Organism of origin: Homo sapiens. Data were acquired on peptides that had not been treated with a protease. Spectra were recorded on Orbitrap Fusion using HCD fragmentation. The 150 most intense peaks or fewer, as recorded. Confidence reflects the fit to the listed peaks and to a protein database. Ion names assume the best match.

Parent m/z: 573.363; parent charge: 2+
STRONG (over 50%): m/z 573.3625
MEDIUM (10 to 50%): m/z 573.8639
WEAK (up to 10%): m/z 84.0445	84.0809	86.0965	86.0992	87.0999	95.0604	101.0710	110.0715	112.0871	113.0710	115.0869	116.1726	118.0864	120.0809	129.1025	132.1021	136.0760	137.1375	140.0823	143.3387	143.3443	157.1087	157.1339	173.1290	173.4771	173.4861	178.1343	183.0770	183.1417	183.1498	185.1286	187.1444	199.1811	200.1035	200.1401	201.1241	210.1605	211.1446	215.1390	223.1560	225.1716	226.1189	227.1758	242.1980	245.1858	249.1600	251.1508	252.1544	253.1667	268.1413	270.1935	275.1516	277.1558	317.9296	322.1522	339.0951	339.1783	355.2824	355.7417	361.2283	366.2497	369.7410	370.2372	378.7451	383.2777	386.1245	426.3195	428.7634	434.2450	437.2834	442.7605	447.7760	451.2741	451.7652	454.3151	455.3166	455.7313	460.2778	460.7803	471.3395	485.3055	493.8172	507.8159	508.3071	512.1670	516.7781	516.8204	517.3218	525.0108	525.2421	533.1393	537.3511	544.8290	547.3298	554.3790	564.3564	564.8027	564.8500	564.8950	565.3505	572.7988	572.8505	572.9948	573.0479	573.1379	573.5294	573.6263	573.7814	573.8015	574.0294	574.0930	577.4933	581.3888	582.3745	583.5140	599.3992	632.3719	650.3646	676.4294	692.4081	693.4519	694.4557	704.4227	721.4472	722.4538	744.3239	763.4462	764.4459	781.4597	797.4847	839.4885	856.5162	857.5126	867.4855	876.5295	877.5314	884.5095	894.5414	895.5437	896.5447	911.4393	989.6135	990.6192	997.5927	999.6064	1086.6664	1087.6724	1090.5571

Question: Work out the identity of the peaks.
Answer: 132.1021 y1, 245.1858 y2, 564.3564 y4, 692.4081 y5, 763.4462 y6, 876.5295 y7, 989.6135 y8, 270.1935 b2, 383.2777 b3, 454.3151 b4, 582.3745 b5, 369.7410 b6²⁺, 451.2741 b7²⁺, 507.8159 b8²⁺, 227.1758 y2-H2O, 547.3298 y4-NH3, 253.1667 b2-NH3, 366.2497 b3-NH3, 437.2834 b4-NH3, 721.4472 b6-NH3, 361.2283 b6-NH3²⁺, 884.5095 b7-NH3, 442.7605 b7-NH3²⁺, 997.5927 b8-NH3, 242.1980 a2, 355.2824 a3, 426.3195 a4, 554.3790 a5, 564.8500 p-NH3²⁺, 573.3625 p²⁺, 84.0445 immonium Q-NH3, 86.0965 immonium L/I, 101.0710 immonium Q, 112.0871 immonium R-NH3, 136.0760 immonium Y, 87.0999 immonium L/I M+1, 455.3166 b4 M+1, 565.3505 p-NH3²⁺ M+1, 722.4538 b6-NH3 M+1, 764.4459 y6 M+1, 877.5314 y7 M+1, 990.6192 y8 M+1

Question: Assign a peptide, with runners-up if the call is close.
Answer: RLIAQRYLL - 99%

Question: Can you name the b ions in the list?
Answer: b2, b3, b4, b5, b6, b7 and b8.

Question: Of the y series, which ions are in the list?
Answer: y1, y2, y4, y5, y6, y7 and y8.